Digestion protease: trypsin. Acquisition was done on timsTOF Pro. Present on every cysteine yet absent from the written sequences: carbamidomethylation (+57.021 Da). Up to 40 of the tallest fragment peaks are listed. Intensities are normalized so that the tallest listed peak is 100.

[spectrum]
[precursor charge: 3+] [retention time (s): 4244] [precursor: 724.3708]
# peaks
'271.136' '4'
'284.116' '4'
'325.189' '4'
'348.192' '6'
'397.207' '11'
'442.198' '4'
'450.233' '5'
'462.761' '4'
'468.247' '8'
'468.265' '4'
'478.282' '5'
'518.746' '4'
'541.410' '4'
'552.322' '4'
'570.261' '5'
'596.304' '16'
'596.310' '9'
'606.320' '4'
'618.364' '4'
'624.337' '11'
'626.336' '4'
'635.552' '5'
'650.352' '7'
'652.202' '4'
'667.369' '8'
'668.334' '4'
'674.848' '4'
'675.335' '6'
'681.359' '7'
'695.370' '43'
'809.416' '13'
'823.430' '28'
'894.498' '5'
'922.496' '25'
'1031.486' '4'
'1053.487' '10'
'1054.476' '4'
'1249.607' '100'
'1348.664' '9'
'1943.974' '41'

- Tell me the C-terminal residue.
  R (arginine).

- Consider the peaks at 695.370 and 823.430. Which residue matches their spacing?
  The step is 128.060; glutamine (Q) has residue mass 128.059 and matches it.

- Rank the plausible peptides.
  NLPGEIAQVPVDEQETYLR
Confidence: 99%

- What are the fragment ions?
  b3+ at 325.189 | internal LPGE at 397.207 | internal PGEIA at 468.247 | y4+ at 552.322 | internal PGEIAQ at 596.304 | b6-H2O+ at 606.320 | b6+ at 624.337 | y11++ at 674.848 | y5+ at 681.359 | b7+ at 695.370 | y6+ at 809.416 | b8+ at 823.430 | b9+ at 922.496 | y8+ at 1053.487 | y10+ at 1249.607 | y11+ at 1348.664 | y17+ at 1943.974

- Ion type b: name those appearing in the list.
  b3, b6, b7, b8 and b9.

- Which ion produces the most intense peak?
  mz=1249.607; ion=y10+; description=the last 10 residues (PVDEQETYLR), charge 1+

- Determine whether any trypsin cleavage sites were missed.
  Zero.